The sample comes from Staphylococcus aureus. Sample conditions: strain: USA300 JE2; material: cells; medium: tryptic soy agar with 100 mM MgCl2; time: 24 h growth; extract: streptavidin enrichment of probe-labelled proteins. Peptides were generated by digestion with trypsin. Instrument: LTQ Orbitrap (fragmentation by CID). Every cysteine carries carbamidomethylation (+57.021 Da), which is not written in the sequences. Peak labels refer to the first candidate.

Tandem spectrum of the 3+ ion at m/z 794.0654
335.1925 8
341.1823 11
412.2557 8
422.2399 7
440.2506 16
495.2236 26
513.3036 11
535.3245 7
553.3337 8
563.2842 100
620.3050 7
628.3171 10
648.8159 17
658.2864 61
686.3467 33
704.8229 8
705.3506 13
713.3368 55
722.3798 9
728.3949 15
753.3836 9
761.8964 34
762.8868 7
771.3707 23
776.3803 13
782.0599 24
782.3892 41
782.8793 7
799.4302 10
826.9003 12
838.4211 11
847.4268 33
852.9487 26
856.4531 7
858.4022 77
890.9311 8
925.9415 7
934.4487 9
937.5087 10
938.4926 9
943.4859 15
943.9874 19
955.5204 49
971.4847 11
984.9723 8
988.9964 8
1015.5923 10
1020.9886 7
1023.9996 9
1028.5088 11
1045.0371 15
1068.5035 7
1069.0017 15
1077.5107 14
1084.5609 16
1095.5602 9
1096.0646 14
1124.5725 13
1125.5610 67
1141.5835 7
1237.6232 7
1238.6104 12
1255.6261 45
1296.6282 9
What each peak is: 335.1925 [y3]; 412.2557 [b4]; 495.2236 [y4]; 513.3036 [b5]; 563.2842 [y10^2+]; 620.3050 [y11^2+]; 648.8159 [y12^2+]; 658.2864 [y5]; 704.8229 [y13-NH3^2+]; 713.3368 [y13^2+]; 728.3949 [b7]; 771.3707 [y6]; 799.4302 [b8]; 826.9003 [y16^2+]; 856.4531 [b9]; 858.4022 [y7]; 890.9311 [y17^2+]; 925.9415 [y18-NH3^2+]; 934.4487 [y18^2+]; 937.5087 [b10-H2O]; 938.4926 [b10-NH3]; 955.5204 [b10]; 971.4847 [y8]; 984.9723 [y19^2+]; 1028.5088 [y9]; 1068.5035 [y21-H2O^2+]; 1069.0017 [y21-NH3^2+]; 1077.5107 [y21^2+]; 1084.5609 [b11]; 1125.5610 [y10]; 1141.5835 [b12]; 1237.6232 [b13-H2O]; 1238.6104 [b13-NH3]; 1255.6261 [b13]; 1296.6282 [y12]
Top hit: IINATSQAGVEGNPGLSLYCSTK
ID confidence: almost certain
Precursor mass error: +0.1 ppm
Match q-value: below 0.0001
From protein: Diacetyl reductase [(S)-acetoin forming] (butA, P66775)
Position in protein: 136-158
Species: Staphylococcus aureus
Neutral mass: 2379.174 Da